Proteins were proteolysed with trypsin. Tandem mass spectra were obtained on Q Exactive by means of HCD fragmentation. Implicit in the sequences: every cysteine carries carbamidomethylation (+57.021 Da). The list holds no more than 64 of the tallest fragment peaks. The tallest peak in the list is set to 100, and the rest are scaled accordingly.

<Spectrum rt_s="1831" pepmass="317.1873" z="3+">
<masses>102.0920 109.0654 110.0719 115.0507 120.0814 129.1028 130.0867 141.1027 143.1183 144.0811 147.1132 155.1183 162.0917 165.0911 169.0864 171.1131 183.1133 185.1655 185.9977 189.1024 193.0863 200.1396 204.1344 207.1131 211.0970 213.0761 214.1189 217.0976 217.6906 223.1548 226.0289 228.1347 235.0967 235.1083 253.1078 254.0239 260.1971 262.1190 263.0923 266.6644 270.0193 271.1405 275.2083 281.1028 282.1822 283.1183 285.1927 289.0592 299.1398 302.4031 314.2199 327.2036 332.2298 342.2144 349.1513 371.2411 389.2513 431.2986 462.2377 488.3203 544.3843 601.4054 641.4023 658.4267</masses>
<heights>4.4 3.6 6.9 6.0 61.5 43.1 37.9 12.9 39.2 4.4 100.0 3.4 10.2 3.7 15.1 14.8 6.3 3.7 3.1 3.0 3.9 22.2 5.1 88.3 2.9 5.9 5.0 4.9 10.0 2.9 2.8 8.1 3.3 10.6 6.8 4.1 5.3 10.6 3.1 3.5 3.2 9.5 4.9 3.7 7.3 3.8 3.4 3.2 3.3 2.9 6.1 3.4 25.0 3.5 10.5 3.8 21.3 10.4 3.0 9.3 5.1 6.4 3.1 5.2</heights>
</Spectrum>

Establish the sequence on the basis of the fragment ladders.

The precursor m/z of 317.1873 at charge 3+ translates to a neutral mass of 948.540 Da.

y series from the C-terminal end, starting value H2O + H+ (19.018):
y1 147.1132: +128.0954 = K
y? 389.2513: +242.1381 = a gap consistent with E + L/I, or K + N
y? 488.3203: +99.0690 = V
y? 601.4054: +113.0851 = L/I
Remainder from the last y ion to MH+: 348.14 = a gap that this step does not resolve

From the N-terminus, the b series, with one proton (1.007) as its origin:
b2 235.1083: +234.1010 = a gap consistent with A + Y, or F + S, or H + P
b3 349.1513: +114.0430 = N
b4 462.2377: +113.0864 = L/I
Subtracting water and the last b ion from MH+: 469.30 = a gap that this step does not resolve

From these steps alone: {234.1010}NLV{242.1381}K. Mass does not tell L from I, so L stands for either.

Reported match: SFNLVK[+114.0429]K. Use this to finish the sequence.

The gap of 234.1010 is SF, calculated 234.100.
The gap of 242.1381 is K[+114.0429], calculated 242.138.
The peptide's calculated mass is 948.539 Da.

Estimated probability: 99%
Fragment matches: Imm-F = 120.08, y1-18 = 129.10, y1-17 = 130.09, y1 = 147.11, internal-NL-28 = 200.14, a2 = 207.11, b2-18 = 217.10, internal-NL = 228.13, b2 = 235.11, internal-FN = 262.12, internal-VK[+114.0429]-28 = 314.22, internal-NLV = 327.20, internal-VK[+114.0429] = 342.21, b3 = 349.15, y2-18 = 371.24, y2 = 389.25, b4 = 462.24, y3 = 488.32, y4 = 601.41